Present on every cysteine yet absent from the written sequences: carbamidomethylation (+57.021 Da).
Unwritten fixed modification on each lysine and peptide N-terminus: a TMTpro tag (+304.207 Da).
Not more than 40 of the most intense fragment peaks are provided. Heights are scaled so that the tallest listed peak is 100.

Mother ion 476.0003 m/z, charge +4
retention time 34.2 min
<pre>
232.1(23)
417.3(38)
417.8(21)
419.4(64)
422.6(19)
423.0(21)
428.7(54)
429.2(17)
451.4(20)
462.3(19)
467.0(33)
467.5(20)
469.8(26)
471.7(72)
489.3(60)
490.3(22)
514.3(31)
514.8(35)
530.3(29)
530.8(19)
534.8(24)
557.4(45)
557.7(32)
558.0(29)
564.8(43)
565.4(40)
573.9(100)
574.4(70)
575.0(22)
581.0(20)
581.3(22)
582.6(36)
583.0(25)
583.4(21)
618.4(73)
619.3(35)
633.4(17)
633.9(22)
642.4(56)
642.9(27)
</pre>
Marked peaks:
232.1	y2+
489.3	y4+
618.4	y5+
534.8	y9++
417.3	b4++
530.3	b6++
573.9	b7++
642.4	b8++
633.4	b8-H2O++
490.3	y4+ 13C
619.3	y5+ 13C
Call: REQDLLSHEQEGR 98%
PTMs: only the fixed ones
Monoisotopic mass: 1899.9723 Da
Error: -0.1 ppm
Intensity explained: 34%
Bonds covered: 6 of 12
Observed mass: 1899.972 Da

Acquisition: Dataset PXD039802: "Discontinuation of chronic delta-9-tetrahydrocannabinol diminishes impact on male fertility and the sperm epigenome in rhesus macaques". In terms of species, the sample is from Macaca mulatta. Sample details: run type: fraction series; material: seminal fluid; mixed conditions: pre-THC, moderate THC, heavy THC and post-discontinuation samples plus pooled reference. Peptides were generated by digestion with trypsin. Spectrometer: Orbitrap Fusion. Expect fragment mass errors of up to 0.5 m/z.